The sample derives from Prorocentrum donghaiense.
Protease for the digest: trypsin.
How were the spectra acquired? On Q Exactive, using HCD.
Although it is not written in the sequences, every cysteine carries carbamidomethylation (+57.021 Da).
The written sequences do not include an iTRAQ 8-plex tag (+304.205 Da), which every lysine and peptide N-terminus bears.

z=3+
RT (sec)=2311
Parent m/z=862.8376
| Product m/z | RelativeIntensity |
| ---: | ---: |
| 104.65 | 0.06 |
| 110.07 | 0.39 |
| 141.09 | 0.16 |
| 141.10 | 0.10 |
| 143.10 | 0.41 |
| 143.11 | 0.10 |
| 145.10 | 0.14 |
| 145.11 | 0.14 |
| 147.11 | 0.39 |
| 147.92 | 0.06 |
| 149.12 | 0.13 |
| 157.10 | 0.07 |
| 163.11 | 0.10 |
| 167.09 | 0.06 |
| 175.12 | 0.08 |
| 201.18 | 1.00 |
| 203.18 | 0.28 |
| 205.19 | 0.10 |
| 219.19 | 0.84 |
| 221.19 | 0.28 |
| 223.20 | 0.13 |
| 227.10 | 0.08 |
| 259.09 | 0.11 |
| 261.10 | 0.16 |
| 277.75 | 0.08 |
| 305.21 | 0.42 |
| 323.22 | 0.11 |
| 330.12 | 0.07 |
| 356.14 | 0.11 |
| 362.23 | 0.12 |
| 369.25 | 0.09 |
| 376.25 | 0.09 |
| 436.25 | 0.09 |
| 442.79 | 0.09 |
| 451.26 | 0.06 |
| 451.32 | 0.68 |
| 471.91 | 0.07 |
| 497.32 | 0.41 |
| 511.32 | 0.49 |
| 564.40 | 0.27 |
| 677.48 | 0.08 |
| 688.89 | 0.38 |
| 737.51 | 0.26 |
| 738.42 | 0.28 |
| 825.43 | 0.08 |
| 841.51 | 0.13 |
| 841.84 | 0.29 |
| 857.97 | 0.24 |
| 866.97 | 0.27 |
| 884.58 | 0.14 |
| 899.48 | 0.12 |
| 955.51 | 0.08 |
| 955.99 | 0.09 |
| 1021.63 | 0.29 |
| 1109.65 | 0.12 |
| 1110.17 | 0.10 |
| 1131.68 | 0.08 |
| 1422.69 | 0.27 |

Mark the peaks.
451.32 = y1+ | 564.40 = y2+ | 677.48 = y3+ | 737.51 = b1+ | 369.25 = b1++ | 884.58 = b2+ | 442.79 = b2++ | 1021.63 = b3+ | 511.32 = b3++ | 688.89 = b6++ | 738.42 = b7++ | 955.51 = b11++ | 841.51 = parent-CH4SO+++ | 356.14 = int(PEE) | 110.07 = immonium H | 305.21 = intact tag | 841.84 = parent-CH4SO+++ isotope

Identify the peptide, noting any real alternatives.
KFHPEEVSSM(+15.99)ILLK
Probability correct: 99%

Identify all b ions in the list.
b1, b2, b3, b6, b7 and b11.